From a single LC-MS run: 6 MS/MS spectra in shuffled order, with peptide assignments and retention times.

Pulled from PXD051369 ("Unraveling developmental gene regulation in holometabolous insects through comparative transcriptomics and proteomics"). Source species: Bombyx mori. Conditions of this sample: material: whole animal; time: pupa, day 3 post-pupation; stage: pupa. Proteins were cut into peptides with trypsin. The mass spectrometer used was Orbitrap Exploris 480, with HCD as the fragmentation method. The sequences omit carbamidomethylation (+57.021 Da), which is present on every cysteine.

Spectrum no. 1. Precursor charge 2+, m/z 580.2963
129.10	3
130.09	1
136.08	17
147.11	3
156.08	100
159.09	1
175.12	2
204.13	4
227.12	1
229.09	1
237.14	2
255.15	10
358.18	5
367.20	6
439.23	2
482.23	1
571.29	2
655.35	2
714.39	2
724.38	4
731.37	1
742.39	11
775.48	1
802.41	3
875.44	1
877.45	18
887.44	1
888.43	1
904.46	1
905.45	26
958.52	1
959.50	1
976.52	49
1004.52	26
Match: GGSRPLSSYVH
Certainty: secure
Fragment matches: y1 (156.08); y2 (255.15); y7 (802.41); y8 (958.52); b4 (358.18); b7 (655.35); b8 (742.39); b9 (905.45); b10 (1004.52); y2-H2O (237.14); b8-H2O (724.38); b9-H2O (887.44); b9-NH3 (888.43); a8 (714.39); a9 (877.45); a10 (976.52); parent-H2O++ (571.29); immonium Y (136.08)
Recorded at 41.3 min

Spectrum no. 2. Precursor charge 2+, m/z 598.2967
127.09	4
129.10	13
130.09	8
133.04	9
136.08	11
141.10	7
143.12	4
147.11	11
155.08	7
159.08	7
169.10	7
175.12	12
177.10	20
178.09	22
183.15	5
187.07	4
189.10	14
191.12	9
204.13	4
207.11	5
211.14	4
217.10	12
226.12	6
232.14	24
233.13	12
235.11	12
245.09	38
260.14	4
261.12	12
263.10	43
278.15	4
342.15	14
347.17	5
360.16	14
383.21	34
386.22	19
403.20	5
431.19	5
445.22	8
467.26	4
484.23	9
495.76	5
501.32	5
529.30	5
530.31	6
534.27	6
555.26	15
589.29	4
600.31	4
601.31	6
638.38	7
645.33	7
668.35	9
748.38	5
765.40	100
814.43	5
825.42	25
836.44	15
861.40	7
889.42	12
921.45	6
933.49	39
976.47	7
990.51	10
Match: [+42.0106]-YGPAPLAHDGR
Certainty: probable
Fragment matches: y1 (175.12); y2 (232.14); y3 (347.17); y4 (484.23); y5 (555.26); y6 (668.35); y7 (765.40); y7++ (383.21); y8 (836.44); y9 (933.49); y10 (990.51); y10++ (495.76); b2 (263.10); b3 (360.16); b4 (431.19); y7-NH3 (748.38); b2-H2O (245.09); b3-H2O (342.15); a1 (178.09); a2 (235.11); a4 (403.20); parent-H2O++ (589.29); internal GP-CO (127.09); internal PA-CO (141.10); internal GP (155.08); internal PA (169.10); internal PL-CO (183.15); internal PL (211.14); internal GPA (226.12); internal PLAHD (534.27); immonium Y (136.08)
Recorded at 52.7 min

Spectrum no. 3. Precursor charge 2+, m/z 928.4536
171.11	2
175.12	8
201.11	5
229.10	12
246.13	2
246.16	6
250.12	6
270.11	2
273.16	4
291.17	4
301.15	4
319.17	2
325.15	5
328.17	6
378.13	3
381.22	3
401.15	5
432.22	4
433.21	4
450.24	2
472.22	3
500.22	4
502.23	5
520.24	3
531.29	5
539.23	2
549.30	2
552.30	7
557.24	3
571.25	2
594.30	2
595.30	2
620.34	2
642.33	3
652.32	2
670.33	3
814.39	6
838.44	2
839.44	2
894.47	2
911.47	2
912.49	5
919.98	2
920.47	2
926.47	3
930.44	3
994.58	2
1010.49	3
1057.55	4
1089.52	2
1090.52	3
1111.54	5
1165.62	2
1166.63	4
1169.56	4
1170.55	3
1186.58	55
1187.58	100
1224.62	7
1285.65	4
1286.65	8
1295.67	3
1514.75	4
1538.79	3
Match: GLN[+0.9840]GPMVPYSSTLYEAR
Certainty: probable
Fragment matches: y1 (175.12); y2 (246.16); y7 (839.44); y8 (926.47); y9 (1089.52); y10 (1186.58); y11 (1285.65); b2 (171.11); b6 (571.25); b7 (670.33); b9 (930.44); y10-NH3 (1169.56); b4-H2O (325.15); b7-H2O (652.32); a7 (642.33); internal N[+0.9840]GP (270.11); internal PMV (328.17); internal N[+0.9840]GPM (401.15)
Recorded at 92.1 min

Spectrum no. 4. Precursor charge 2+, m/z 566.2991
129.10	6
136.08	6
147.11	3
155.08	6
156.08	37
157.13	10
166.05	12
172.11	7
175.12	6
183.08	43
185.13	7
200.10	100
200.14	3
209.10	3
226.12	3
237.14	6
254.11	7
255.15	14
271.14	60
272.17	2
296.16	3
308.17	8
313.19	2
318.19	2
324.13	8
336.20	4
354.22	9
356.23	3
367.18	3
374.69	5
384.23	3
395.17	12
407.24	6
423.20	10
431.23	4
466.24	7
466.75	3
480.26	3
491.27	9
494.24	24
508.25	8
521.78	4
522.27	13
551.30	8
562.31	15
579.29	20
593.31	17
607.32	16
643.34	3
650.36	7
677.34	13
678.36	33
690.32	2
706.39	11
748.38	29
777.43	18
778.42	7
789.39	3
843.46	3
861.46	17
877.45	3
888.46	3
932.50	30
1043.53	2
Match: AQALADAHVVH
Certainty: secure
Fragment matches: y1 (156.08); y2 (255.15); y3 (354.22); y4 (491.27); y5 (562.31); y6 (677.34); y7 (748.38); y7++ (374.69); y8 (861.46); y8++ (431.23); y9 (932.50); y9++ (466.75); b2 (200.10); b3 (271.14); b4 (384.23); b9 (877.45); y2-H2O (237.14); y3-H2O (336.20); y10-NH3 (1043.53); y10-H2O++ (521.78); y10-NH3++ (522.27); b2-NH3 (183.08); b3-NH3 (254.11); b10-NH3++ (480.26); a2 (172.11); a4 (356.23); internal AL-CO (157.13); internal AL (185.13); internal AH (209.10); internal AHV (308.17); internal QAL (313.19); internal DAH (324.13); internal ADAH (395.17); internal AHVV (407.24); internal DAHV (423.20)
Recorded at 38.8 min

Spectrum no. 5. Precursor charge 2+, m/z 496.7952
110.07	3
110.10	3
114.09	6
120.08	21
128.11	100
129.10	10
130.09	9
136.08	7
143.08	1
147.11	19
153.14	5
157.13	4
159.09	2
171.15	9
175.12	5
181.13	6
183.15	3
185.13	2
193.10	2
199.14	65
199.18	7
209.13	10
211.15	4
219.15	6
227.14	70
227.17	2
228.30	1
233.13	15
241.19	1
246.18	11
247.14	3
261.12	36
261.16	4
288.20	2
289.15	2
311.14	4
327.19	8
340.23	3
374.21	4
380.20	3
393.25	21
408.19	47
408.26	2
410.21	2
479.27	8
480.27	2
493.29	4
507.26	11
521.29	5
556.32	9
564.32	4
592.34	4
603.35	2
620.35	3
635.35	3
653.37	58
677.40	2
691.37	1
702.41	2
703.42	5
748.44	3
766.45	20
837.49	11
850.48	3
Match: [+42.0106]-LALPYFVK
Certainty: probable
Fragment matches: y1 (147.11); y2 (246.18); y3 (393.25); y4 (556.32); y5 (653.37); y5++ (327.19); y6 (766.45); y7 (837.49); b2 (227.14); b3 (340.23); y1-H2O (129.10); y1-NH3 (130.09); b2-H2O (209.13); a1 (128.11); a2 (199.14); internal AL-CO (157.13); internal LP-CO (183.15); internal AL (185.13); internal LP (211.15); internal FV-CO (219.15); internal PY-CO (233.13); internal FV (247.14); internal PY (261.12); internal YF (311.14); internal LPY (374.21); internal PYF (408.19); internal YFV (410.21); internal PYFV (507.26); immonium F (120.08); immonium Y (136.08)
Recorded at 110.7 min

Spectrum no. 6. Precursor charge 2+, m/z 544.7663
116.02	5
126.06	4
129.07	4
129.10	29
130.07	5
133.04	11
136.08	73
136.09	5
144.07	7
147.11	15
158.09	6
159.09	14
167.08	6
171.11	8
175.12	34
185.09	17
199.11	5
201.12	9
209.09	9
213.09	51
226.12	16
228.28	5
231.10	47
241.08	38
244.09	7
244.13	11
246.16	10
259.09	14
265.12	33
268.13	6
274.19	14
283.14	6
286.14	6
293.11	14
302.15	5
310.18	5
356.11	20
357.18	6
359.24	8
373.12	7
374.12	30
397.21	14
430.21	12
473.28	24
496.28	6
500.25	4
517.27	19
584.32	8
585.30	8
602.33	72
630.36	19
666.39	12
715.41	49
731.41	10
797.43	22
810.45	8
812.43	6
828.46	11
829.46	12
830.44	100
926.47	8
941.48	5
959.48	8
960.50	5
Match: [+42.0106]-SEDIENLAR
Certainty: probable
Fragment matches: y1 (175.12); y2 (246.16); y3 (359.24); y4 (473.28); y5 (602.33); y6 (715.41); y7 (830.44); y8 (959.48); b2 (259.09); b3 (374.12); y1-NH3 (158.09); y5-H2O (584.32); y5-NH3 (585.30); y7-H2O (812.43); y8-H2O (941.48); b2-H2O (241.08); b3-H2O (356.11); a2 (231.10); internal EN (244.09); internal IEN (357.18)
Recorded at 68.6 min